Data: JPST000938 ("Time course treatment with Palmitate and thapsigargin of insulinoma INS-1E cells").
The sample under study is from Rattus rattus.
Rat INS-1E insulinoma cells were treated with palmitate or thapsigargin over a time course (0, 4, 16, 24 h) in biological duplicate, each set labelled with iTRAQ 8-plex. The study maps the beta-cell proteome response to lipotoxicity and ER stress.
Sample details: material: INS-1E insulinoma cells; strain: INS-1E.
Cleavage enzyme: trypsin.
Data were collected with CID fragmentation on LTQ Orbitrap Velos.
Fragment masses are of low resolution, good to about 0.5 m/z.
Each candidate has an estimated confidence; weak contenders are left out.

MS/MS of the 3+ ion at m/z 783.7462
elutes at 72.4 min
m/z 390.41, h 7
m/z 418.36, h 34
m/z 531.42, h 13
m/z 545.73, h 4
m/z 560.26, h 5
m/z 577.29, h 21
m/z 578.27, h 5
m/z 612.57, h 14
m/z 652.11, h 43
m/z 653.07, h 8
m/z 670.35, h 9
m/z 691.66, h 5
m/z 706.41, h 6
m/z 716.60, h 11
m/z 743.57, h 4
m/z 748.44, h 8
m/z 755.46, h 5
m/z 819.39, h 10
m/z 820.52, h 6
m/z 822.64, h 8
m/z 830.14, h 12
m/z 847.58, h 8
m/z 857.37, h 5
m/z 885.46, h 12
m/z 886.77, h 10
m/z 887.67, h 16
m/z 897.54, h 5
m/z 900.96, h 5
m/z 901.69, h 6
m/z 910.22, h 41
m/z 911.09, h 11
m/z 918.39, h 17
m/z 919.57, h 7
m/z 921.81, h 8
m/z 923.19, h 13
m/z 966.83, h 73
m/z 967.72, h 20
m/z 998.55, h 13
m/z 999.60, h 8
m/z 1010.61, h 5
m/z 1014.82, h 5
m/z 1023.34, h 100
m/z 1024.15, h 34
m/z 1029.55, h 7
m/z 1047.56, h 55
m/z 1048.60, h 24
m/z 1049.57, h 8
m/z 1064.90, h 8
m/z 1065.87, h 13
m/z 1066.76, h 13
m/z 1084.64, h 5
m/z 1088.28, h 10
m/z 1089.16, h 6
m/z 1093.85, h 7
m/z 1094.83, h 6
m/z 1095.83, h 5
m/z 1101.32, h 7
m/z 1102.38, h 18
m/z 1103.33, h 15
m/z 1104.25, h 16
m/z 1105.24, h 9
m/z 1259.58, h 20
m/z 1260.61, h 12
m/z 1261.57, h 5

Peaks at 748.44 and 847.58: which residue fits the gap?
The peaks are 99.14 apart, matching valine (V) with residue mass 99.07.

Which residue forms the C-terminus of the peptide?
Residue: arginine (R).

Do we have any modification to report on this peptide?
Affirmative: an iTRAQ 8-plex tag on the N-terminus, carbamidomethylation on C3 and carbamidomethylation on C14.

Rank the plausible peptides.
(itraq8)-LIC(cam)GVSRPDEVLEC(cam)IER, probability 0.99

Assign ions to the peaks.
577.29 is y4+; 706.41 is y5+ +E; 819.39 is y6+ +L; 918.39 is y7+ +V; 1047.56 is y8+ +E; 1259.58 is y10+ +PD; 830.14 is y14++; 910.22 is y15++ +C(cam); 418.36 is b1+ +(itraq8)-L; 531.42 is b2+ +I; 748.44 is b4+ +C(cam)G; 847.58 is b5+ +V; 652.11 is b9++; 716.60 is b10++ +E; 822.64 is b12++ +VL; 1023.34 is b15++ +EC(cam)I; 1088.28 is b16++ +E; 560.26 is y4-NH3+; 1029.55 is y8-H2O+; 900.96 is y15-H2O++; 390.41 is a1+; 966.83 is y16++ or b14++; 578.27 is y4+ 13C; 820.52 is y6+ 13C; 919.57 is y7+ 13C; 1048.60 is y8+ 13C; 1260.61 is y10+ 13C

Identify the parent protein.
Queuine tRNA-ribosyltransferase accessory subunit 2 (Qtrt2, A0A1W2Q6P4, Rattus norvegicus), residues 264 to 280.

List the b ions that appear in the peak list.
b1, b2, b4, b5, b9, b10, b12, b15 and b16.

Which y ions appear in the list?
y4, y5, y6, y7, y8, y10, y14 and y15.